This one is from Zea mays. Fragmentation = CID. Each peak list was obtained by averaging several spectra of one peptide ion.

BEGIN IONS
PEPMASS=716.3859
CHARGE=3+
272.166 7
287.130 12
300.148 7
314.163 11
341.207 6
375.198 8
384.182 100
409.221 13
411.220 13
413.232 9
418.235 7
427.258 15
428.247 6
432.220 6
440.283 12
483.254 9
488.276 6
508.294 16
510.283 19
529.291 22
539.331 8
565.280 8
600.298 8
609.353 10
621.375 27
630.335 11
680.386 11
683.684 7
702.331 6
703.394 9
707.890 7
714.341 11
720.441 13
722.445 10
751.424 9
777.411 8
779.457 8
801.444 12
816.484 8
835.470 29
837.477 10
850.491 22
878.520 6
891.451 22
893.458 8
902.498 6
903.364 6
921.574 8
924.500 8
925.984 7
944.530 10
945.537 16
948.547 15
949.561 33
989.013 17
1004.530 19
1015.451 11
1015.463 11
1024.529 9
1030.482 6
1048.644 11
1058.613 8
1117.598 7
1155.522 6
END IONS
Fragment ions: 272.17 = y2 +PR, 409.22 = y3 +H, 508.29 = y4 +V, 621.38 = y5 +L, 720.44 = y6 +V, 835.47 = y7 +D, 418.24 = y7(2+), 948.55 = y8 +L, 924.50 = y16(2+), 989.01 = y17(2+) +E, 1024.53 = y18(2+) +A, 300.15 = b3 +VAE, 1015.46 = b9, 600.30 = b11(2+) +LA, 714.34 = b13(2+) +LD, 413.23 = internal LALD
Assignment: VAEFC[+57.0215]SHALLALDVLVHPR 99%
Modifications: carbamidomethylation on C5 | Chemical formula: C97H155N27O26S | Share of listed intensity explained: 26% | Cleavages seen: 11 of 18 | Order not shown by the fragments: F4-L9, L10-A11, P18-R19